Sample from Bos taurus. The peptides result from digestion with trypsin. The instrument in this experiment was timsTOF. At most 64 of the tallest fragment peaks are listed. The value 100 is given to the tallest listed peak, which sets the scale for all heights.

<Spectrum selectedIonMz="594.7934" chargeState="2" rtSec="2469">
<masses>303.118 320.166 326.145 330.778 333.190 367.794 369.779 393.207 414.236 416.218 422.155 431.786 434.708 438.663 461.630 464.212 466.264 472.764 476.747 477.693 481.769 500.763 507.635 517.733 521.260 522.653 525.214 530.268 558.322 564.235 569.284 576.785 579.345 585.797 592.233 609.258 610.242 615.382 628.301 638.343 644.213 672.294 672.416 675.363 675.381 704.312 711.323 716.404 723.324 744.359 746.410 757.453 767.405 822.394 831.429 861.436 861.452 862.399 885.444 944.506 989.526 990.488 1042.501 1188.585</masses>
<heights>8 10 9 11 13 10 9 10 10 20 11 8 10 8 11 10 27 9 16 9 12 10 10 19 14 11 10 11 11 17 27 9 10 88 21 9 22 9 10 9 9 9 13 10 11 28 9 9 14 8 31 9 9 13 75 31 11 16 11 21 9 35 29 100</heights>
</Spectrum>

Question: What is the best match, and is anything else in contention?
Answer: EDLDHLVGYK
Reliability: confident

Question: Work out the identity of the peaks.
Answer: y_7²⁺ (416.218), y_4 (466.264), y_8²⁺ (472.764), y_9²⁺ (530.268), y_5 (579.345), b_5-H2O (592.233), b_5 (610.242), y_6 (716.404), b_6 (723.324), b_7 (822.394), y_7 (831.429), y_8 (944.506), y_9-NH3 (1042.501), p (1188.585)

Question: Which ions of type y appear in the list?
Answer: y4, y5, y6, y7, y8 and y9.

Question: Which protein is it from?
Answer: Nucleotide triphosphate diphosphatase NUDT15 (NUDT15, E1B7T3), residues 151 to 160.

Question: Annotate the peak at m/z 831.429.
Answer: It is y_7 at m/z 831.429: the last 7 residues (DHLVGYK), charge 1+.

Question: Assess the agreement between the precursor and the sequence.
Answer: Error in ppm: -8.4 (calculated m/z 594.7984).